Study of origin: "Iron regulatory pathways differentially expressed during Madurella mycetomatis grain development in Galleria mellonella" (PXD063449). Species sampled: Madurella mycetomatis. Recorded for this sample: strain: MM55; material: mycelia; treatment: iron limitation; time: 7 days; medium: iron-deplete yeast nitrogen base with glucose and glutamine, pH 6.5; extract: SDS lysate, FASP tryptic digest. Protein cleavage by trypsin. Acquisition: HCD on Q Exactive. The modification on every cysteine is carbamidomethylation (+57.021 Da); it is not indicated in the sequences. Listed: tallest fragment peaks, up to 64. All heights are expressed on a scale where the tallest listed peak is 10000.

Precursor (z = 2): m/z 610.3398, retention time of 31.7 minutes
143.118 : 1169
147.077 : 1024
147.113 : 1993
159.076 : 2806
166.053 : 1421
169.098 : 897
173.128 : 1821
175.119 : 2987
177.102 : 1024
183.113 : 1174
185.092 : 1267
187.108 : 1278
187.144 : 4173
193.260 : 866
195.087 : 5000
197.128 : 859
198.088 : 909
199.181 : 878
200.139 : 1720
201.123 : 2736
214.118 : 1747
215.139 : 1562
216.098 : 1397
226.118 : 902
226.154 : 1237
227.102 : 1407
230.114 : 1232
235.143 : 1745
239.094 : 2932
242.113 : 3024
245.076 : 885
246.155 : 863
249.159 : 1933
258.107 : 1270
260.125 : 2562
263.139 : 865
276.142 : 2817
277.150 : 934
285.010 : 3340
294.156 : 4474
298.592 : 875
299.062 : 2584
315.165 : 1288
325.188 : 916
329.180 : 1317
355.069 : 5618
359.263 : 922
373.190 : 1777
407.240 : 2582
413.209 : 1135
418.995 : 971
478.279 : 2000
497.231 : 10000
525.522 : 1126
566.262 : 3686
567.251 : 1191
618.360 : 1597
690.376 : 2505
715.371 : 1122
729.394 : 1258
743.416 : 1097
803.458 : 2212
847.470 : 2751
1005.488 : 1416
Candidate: TGTLTQGAMIVK (0.90)
Modifications: none | Molecular formula: C52H94N14O17S | Calculated monoisotopic mass: 1218.6642 Da | Explained intensity: 14% | Bonds covered: 6 of 11 | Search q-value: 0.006 | Protein match: P-type Na(+) transporter (MMYC01_202204, A0A175WDK3) | Protein positions: 354-365 | Stretches of unproven order: T1-G2, T5-Q6, G7-M9, I10-V11
Identified fragments:
  242.113 b3-H2O
  159.076 b2
  847.470 y8
  260.125 b3
  147.113 y1
  618.360 y6
  729.394 y7-NH3
  359.263 y3